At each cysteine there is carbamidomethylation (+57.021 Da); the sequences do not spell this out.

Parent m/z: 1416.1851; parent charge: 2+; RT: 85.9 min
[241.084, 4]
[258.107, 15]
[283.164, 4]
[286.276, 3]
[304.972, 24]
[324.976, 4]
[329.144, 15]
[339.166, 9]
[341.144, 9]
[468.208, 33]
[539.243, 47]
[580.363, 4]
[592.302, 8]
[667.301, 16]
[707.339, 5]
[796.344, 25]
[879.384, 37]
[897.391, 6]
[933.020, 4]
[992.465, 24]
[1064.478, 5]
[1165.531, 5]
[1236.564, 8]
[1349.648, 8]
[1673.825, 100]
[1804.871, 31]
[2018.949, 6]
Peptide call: QVQEAQETLMPQVLATLEDDSQTTR (high, 90%)
Elemental formula: C117H195N33O46S; Error: -3.5 ppm; From protein: Dynein axonemal assembly factor 5 (Dnaaf5, B9EJR8); Position in protein: 692-716; Neutral mass: 2830.356 Da; Residues the ladder does not order: Q1-L9, P11-V13, L17-D20, S21-R25
Labelled peaks:
1673.825 y15+
539.243 b5-NH3+
468.208 b4-NH3+
1804.871 y16+
796.344 b7-NH3+
667.301 b6-NH3+
258.107 internal QE
329.144 internal QEA
339.166 b3-NH3+
1349.648 y12+
1236.564 y11+
592.302 y5+
897.391 b8-NH3+
1165.531 y10+
1064.478 y9+

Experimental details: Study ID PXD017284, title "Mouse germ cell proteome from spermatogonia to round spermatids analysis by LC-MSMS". The sample was sourced from Mus musculus. Sample details: material: male germ cells; time: round spermatids; fraction: fraction 1. Proteolysis was carried out with trypsin. Recorded with HCD fragmentation (instrument: Q Exactive HF).